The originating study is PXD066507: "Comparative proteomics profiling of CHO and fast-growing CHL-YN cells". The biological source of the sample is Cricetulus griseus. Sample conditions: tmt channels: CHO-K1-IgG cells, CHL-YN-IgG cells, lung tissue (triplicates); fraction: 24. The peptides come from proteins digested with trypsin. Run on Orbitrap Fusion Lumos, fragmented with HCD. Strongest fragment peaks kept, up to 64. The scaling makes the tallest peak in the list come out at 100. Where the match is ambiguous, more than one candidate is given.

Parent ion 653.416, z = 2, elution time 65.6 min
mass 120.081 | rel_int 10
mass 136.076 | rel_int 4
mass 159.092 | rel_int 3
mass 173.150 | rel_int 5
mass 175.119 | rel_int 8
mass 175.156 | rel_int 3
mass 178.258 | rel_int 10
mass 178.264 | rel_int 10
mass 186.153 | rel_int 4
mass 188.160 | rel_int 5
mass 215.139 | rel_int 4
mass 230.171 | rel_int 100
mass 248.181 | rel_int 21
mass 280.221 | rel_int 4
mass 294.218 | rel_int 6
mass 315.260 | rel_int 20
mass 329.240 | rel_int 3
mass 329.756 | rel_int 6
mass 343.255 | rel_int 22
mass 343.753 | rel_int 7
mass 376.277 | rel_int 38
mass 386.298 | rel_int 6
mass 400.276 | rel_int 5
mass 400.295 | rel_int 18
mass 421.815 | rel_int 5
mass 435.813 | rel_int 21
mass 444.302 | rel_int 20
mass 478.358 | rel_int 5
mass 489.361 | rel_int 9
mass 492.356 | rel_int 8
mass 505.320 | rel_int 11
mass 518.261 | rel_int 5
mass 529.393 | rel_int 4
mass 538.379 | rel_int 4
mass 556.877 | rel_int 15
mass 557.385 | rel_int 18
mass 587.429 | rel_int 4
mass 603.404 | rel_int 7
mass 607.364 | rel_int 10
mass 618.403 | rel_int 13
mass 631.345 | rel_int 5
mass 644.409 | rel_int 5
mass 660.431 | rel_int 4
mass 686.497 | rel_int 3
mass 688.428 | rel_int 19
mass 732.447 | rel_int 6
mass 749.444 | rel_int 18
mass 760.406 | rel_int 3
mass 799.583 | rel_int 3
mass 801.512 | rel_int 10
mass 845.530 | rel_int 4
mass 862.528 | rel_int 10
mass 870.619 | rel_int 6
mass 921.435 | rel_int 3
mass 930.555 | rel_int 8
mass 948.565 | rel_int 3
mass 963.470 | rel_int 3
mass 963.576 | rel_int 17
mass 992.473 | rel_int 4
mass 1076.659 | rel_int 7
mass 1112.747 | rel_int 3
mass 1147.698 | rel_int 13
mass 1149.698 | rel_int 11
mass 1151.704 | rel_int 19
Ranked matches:
1. [TMT6plex]-LTIMLEK[TMT6plex] | high, 99%
PTMs: a TMT 6/10/11-plex tag on the N-terminus and a TMT 6/10/11-plex tag on K7 | Formula: C54[13C]8H110N10[15N]2O15S | Calculated mass: 1304.8143 Da | Explained intensity: 50% | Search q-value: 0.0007 | Observed mass: 1304.817 Da
Ion assignments: 230.171: tag ion, 315.260: a1, 343.255: b1, 376.277: y1, 444.302: b2, 505.320: y2, 529.393: a3, 557.385: b3, 618.403: y3, 644.409: p-H2O²⁺, 660.431: a4, 688.428: b4, 749.444: y4, 801.512: b5, 862.528: y5, 930.555: b6, 963.576: y6